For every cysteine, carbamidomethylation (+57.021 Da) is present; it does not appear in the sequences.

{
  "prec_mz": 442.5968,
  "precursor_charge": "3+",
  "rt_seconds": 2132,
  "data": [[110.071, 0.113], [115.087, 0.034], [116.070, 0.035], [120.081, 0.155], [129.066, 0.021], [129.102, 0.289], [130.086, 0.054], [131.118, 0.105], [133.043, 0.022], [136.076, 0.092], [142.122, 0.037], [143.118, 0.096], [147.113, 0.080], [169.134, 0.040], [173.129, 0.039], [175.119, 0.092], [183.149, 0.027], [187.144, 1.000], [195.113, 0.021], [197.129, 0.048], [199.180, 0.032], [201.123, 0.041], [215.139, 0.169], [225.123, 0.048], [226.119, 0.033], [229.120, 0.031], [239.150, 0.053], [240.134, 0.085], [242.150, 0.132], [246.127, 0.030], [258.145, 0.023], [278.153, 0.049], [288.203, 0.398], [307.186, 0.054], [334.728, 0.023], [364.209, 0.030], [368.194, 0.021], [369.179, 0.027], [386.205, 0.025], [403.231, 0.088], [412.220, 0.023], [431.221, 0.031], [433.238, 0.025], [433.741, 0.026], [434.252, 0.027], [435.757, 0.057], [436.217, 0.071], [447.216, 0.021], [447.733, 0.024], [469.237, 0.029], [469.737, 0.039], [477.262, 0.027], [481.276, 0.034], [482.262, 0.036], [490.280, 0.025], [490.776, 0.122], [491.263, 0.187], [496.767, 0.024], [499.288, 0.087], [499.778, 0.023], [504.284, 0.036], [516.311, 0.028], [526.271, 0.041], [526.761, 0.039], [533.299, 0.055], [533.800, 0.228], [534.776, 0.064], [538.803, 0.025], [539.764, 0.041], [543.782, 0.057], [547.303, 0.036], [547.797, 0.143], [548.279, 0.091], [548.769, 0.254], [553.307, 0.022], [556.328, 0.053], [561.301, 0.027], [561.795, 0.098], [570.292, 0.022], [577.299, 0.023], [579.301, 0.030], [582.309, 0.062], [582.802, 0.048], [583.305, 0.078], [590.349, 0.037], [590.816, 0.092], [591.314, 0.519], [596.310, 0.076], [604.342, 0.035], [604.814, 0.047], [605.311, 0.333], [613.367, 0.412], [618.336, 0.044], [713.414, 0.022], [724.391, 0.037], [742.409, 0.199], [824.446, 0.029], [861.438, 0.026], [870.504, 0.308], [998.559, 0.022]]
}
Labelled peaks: 175.119 -> y1; 288.203 -> y2; 403.231 -> y3; 516.311 -> y4; 613.367 -> y5; 307.186 -> y5++; 742.409 -> y6; 870.504 -> y7; 435.757 -> y7++; 998.559 -> y8; 556.328 -> y9++; 215.139 -> b2; 713.414 -> b6; 386.205 -> y3-NH3; 499.288 -> y4-NH3; 724.391 -> y6-H2O; 490.776 -> y8-H2O++; 197.129 -> b2-H2O; 187.144 -> a2; 201.123 -> int ID-CO; 229.120 -> int ID; 240.134 -> int KE-H2O; 242.150 -> int IQ; 258.145 -> int KE
Possible sequences:
1) TIIQKEPIDLR, probability 0.99
Elemental formula: C59H104N16O18; Bonds covered: 9 of 10; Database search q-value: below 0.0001; Order taken from the database: T1-I2

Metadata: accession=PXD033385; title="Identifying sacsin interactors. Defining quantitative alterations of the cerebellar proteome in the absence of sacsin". Organisms in this study: Homo sapiens and Mus musculus. Recorded for this sample: strain: C57BL/6; material: cerebellum; genotype: Sacs knockout; extract: whole tissue lysate (8 M urea); method: Orbitrap Exploris 480. Proteins were subjected to digestion with trypsin. Note that fragmentation was by HCD.